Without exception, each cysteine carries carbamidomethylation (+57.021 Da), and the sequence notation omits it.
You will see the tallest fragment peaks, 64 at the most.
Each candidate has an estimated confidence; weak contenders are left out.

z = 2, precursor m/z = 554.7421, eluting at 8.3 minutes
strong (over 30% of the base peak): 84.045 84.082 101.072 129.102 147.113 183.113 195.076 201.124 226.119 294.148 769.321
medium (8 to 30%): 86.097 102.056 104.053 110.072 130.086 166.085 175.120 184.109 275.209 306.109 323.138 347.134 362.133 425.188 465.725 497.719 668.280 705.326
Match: NPQTNEMM[Oxidation]K
Confidence: 0.85
Alternatives: NPQTNEM[Oxidation]MK (prob. 0.15)
The peaks do not settle the modification site.
Elemental formula: C43H73N13O17S2
Monoisotopic mass: 1107.4689 Da
Precursor mass error: +0.7 ppm
Bond coverage: 6 of 8
From protein: DNA-binding protein HU (hup, Q1DCD2)
Species: Myxococcus xanthus
Precursor neutral mass: 1107.470 Da
Stretches of unproven order: P2-Q3, N5-E6
Peak identities, taking the likeliest candidate: 129.10 y1-H2O | 147.11 y1 | 84.08 imm(K-NH3) | 769.32 y6 | 294.15 y2 | 195.08 b2-NH3 | 101.07 imm(Q) | 84.05 imm(E-H2O) | 705.33 y6-CH4SO | 130.09 y1-NH3 | 184.11 a2 | 668.28 y5 | 497.72 y8^2 | 323.14 b3-NH3 | 425.19 y3 | 104.05 imm(M) | 102.06 imm(E)

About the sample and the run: Sample: Myxococcus xanthus DK 1622. Experimental condition: strain: DK1622 derivative. The proteins had been digested by trypsin. Spectra were acquired on Q Exactive.